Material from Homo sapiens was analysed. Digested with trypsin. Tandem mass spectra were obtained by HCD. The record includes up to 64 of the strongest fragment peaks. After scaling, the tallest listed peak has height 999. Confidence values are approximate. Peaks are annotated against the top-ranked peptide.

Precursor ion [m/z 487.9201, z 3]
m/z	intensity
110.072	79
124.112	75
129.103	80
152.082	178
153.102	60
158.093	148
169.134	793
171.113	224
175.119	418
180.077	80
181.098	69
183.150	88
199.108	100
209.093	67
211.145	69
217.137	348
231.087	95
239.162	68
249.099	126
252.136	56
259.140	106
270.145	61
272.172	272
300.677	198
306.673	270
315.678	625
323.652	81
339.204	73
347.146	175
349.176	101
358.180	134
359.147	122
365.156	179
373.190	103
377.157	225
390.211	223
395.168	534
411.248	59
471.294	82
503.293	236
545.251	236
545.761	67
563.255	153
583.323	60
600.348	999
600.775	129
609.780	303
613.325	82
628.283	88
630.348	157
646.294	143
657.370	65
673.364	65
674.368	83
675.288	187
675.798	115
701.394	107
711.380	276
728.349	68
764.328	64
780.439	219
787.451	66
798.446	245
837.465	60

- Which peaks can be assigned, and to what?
  y1 175.12, y3 390.21, y4 503.29, y5 600.35, y5^2 300.68, y6 701.39, y7 798.45, b1 180.08, b3 395.17, b5 563.26, y1-NH3 158.09, y5-NH3 583.32, y7-H2O 780.44, b2-H2O 249.10, b3-H2O 377.16, b5-H2O 545.25, b6-H2O 646.29, b6-H2O^2 323.65, a1 152.08, int TP-CO 171.11, int TP-H2O 181.10, int PL-CO 183.15, int TP 199.11, int PL 211.15, int PAT-H2O 252.14, int PAT 270.15, int PLQ 339.20, imm H 110.07

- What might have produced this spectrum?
  [Acetyl]-HSQPATPTPLQSR
ID confidence: very strong, 99%

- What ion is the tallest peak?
  The identity of the m/z 600.348 peak is y5: the last 5 residues (PLQSR), charge 1+.